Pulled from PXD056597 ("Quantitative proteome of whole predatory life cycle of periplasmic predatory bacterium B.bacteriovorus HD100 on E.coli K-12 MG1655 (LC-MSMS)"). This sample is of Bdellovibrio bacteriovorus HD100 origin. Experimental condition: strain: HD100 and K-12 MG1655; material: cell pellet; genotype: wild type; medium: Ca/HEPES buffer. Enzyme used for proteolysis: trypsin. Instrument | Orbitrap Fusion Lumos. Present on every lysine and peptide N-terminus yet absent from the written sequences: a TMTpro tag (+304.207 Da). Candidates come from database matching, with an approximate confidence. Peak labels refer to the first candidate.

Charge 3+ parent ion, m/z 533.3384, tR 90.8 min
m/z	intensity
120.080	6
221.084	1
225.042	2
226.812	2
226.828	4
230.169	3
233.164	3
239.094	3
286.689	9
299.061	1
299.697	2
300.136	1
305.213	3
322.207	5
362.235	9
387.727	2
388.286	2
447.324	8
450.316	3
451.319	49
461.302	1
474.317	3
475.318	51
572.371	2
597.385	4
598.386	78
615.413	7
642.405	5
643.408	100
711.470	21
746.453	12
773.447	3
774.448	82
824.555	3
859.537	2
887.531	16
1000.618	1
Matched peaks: y1 451.319, y2 598.386, y2++ 299.697, y3 711.470, y4 824.555, b1 362.235, b2 475.318, b3 572.371, b4 643.408, b5 774.448, b6 887.531, b7 1000.618, a2 447.324, a4 615.413, a5 746.453, a6 859.537, PAM internal 300.136, imm(F) 120.080, tag ion 305.213
Sequence: GIPAMLLFK (prob. 0.99)
Elemental formula: C64[13C]14H130N12[15N]4O16S
Precursor mass error: +0.7 ppm
Share of listed intensity explained: 89%
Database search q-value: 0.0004
Observed mass: 1596.993 Da
Order not shown by the fragments: none